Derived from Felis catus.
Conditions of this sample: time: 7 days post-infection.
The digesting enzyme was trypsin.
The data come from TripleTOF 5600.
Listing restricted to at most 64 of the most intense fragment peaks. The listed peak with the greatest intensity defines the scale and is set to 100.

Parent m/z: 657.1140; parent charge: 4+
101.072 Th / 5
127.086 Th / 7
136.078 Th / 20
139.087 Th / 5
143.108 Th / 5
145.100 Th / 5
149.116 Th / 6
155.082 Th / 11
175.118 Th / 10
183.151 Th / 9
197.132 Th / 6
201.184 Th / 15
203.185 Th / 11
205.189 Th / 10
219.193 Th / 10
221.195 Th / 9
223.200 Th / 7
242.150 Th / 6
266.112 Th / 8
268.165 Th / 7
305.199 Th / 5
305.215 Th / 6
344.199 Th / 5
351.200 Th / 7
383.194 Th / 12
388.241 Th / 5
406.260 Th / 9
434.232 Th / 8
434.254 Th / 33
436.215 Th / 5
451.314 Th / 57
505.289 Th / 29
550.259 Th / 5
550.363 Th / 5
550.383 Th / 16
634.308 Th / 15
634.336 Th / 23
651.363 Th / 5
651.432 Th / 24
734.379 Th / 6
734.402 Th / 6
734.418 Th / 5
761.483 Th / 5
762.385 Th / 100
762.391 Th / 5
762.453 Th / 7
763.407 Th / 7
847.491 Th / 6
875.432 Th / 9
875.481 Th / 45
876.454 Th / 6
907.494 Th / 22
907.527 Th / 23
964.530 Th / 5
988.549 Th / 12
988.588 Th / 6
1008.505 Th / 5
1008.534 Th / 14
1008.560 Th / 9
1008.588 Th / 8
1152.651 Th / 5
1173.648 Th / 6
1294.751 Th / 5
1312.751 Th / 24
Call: [iTRAQ8plex]-EAEQLLQGPLGDQYQTVK[iTRAQ8plex] (near certain, 99%)
PTMs: an iTRAQ 8-plex tag on the N-terminus and an iTRAQ 8-plex tag on K18; Calculated monoisotopic mass: 2624.4271 Da; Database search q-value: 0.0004; Source protein: Laminin subunit beta 2 (LAMB2, A0ABI8ASV9)
Interpreted peaks:
ion	m/z
imm. Y	136.078
int. GPL	268.165
int. PLGD	383.194
a1	406.260
b1	434.254
y1	451.314
b2	505.289
y2	550.383
b3	634.336
y3	651.432
y4-H2O	761.483
b4	762.391
y4-NH3	762.453
b5	875.481
b6	988.549
b8	1173.648